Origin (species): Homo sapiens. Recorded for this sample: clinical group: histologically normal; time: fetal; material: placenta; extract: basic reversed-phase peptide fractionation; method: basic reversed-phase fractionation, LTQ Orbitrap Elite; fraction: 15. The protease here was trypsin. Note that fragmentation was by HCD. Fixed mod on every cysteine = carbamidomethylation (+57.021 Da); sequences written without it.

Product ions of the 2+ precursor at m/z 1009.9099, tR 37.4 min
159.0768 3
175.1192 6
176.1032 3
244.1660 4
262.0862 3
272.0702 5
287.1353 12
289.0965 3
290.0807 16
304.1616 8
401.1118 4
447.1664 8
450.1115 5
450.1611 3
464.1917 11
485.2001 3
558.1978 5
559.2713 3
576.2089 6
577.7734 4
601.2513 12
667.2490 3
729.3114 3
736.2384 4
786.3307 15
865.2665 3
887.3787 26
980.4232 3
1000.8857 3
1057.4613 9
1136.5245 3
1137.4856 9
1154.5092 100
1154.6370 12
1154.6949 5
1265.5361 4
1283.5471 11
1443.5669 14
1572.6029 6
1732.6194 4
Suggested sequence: TGQCECQ[Deamidated]PGITGQHCER
Estimated confidence: 0.95
Not ruled out: TGQCECQPGITGQHCER with an M+1 precursor, 0.05
A deamidated peptide is hard to tell from a heavier isotope of the unmodified one.
Modifications: deamidation on Q7; Elemental formula: C77H123N27O31S3; Precursor error: +0.6 ppm; Bond coverage: 13 of 16; Source protein: Laminin subunit gamma-1 (LAMC1, P11047); Residues whose order the peaks leave open: T1-G2, P8-I10
Labelled peaks, taking the likeliest candidate:
159.08 b2
175.12 y1
287.14 b3
304.16 y2
447.17 b4
450.11 internal-CEC
464.19 y3
558.20 b5-H2O
576.21 b5
577.77 y10^2+
601.25 y4
729.31 y5
736.24 b6
786.33 y6
887.38 y7
1136.52 y10-H2O